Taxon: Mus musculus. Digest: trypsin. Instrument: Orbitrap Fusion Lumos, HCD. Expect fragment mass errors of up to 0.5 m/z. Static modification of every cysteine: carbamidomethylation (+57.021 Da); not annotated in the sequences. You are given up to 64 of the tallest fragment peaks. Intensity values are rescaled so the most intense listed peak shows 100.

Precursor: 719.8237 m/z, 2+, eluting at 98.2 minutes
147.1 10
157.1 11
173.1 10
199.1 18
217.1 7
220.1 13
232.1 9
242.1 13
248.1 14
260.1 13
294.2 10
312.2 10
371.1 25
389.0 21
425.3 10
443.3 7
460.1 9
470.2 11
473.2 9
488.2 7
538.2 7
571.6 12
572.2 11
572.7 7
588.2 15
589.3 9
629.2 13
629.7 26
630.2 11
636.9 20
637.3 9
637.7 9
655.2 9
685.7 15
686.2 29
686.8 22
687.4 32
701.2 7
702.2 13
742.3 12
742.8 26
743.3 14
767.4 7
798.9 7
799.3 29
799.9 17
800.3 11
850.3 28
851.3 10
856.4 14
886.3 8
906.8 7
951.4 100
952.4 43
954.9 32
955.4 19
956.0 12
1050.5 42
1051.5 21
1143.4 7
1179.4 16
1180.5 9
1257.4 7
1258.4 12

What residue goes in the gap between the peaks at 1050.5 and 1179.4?
A gap of 128.9 fits glutamate (E), residue mass 129.0.

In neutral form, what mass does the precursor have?
Applying (m/z − 1.00728) × 2 yields 1437.633 Da.

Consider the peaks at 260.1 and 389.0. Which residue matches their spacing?
Gap: 128.9 | Match: glutamate (E) | Residue mass: 129.0

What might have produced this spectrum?
DGSEVTYVDYYK 99%

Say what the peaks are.
147.1: y1, 473.2: y3, 588.2: y4, 687.4: y5, 850.3: y6, 951.4: y7, 1050.5: y8, 1179.4: y9, 173.1: b2, 260.1: b3, 389.0: b4, 488.2: b5, 242.1: b3-18, 371.1: b4-18, 470.2: b5-18, 232.1: a3, 460.1: a5, 952.4: y7 M+1, 1051.5: y8 M+1, 1180.5: y9 M+1

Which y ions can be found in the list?
y1, y3, y4, y5, y6, y7, y8 and y9.

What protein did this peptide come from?
Piwi-like protein 4 (Piwil4, Q8CGT6), residues 325 to 336.

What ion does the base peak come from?
Peak at m/z 951.4, assigned y7: the last 7 residues (TYVDYYK), charge 1+.